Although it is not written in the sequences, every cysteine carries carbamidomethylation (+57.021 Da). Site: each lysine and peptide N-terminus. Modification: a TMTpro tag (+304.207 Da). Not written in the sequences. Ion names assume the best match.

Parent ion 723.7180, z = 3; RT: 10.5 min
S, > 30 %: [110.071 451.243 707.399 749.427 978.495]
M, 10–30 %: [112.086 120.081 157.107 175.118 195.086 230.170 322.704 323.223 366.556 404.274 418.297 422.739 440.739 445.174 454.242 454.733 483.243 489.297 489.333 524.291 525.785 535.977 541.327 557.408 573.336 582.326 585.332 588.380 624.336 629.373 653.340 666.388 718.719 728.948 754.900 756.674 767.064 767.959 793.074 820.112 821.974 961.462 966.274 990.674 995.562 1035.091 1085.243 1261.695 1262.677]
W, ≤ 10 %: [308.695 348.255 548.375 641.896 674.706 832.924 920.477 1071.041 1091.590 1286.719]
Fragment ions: 110.07 imm(H), 112.09 imm(R-NH3), 120.08 imm(F), 157.11 y1-H2O, 175.12 y1, 454.73 b5²⁺, 483.24 b6²⁺, 489.30 b2-CH4SO, 624.34 b3, 707.40 b4-CH4SO, 749.43 y7, 961.46 y9-NH3, 978.50 y9, 1091.59 y10, 1261.70 y12
Proposed sequence: TM[+15.9949]AFHGLLNDGTVGIFR
Certainty: 99%
Lower-ranked matches: none close
Modified residues: oxidation on M2 | Molecular formula: C91[13C]7H154N24[15N]2O27S | Monoisotopic mass: 2168.1373 Da | Precursor mass error: -2.4 ppm | Share of listed intensity explained: 38% | Cleavages seen: 7 of 16 | Source protein: Protein zyg-11 homolog B (ZYG11B, Q9C0D3) | Taxon: Homo sapiens | Order not shown by the fragments: T1-A3, F4-H5, N9-D10, G11-F16

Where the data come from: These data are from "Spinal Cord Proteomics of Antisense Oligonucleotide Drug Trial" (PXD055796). This one is from Homo sapiens. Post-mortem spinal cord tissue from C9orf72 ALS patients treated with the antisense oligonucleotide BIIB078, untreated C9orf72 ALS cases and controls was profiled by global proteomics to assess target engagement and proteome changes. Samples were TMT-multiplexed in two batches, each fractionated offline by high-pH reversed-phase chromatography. Sample conditions: run type: fraction series; material: spinal cord tissue; extract: high-pH reversed-phase peptide fraction; fraction: 24. Protease: trypsin. Spectra were recorded on Orbitrap Astral using HCD fragmentation.